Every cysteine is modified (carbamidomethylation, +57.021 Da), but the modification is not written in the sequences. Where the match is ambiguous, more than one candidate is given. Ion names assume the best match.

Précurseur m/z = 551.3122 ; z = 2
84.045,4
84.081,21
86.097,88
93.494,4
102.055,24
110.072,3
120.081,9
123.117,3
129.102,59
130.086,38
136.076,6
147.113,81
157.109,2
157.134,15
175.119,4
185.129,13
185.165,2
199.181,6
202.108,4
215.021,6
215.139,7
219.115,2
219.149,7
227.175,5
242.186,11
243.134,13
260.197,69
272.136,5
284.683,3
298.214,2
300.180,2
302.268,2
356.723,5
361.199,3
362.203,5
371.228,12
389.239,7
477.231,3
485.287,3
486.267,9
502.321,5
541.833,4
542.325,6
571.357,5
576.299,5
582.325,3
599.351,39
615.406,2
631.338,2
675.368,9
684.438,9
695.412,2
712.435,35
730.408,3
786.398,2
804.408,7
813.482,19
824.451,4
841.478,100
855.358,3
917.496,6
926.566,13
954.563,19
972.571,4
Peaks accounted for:
| m/z | ion |
|---|---|
| 84.05 | immonium E-H2O |
| 84.08 | immonium K-NH3 |
| 86.10 | immonium L/I |
| 102.06 | immonium E |
| 129.10 | y1-H2O |
| 130.09 | y1-NH3 |
| 147.11 | y1 |
| 157.13 | a2 |
| 185.13 | b2 |
| 298.21 | b3 |
| 362.20 | y4 |
| 477.23 | y5 |
| 576.30 | y6 |
| 675.37 | y7 |
| 786.40 | y8-H2O |
| 804.41 | y8 |
| 917.50 | y9 |
First choice: ALLEVVDSGAK
How sure: 99%
PTMs: none | Elemental formula: C48H84N12O17 | Matched intensity: 44% | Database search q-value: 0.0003 | Taxon: Ectocarpus siliculosus | Precursor neutral mass: 1100.610 Da | Stretches of unproven order: A1-L2, S8-A10
Further peaks fit a co-eluting peptide: RDTLLLELK, 2+, precursor 550.84. Ions: y2 260.20, b2 272.14, y3 389.24, b4 486.27, y4 502.32, b5 599.35, y5 615.41, b6 712.44, b7 841.48, b8 954.56

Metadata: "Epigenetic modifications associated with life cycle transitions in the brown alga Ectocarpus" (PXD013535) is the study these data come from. organism=Ectocarpus siliculosus. Experimental condition: strain: Ec32; material: histones from isolated nuclei; extract: acid-extracted histones, SDS-PAGE gel band, protease digest. The sample was digested using trypsin. Setup: Q Exactive HF-X, HCD.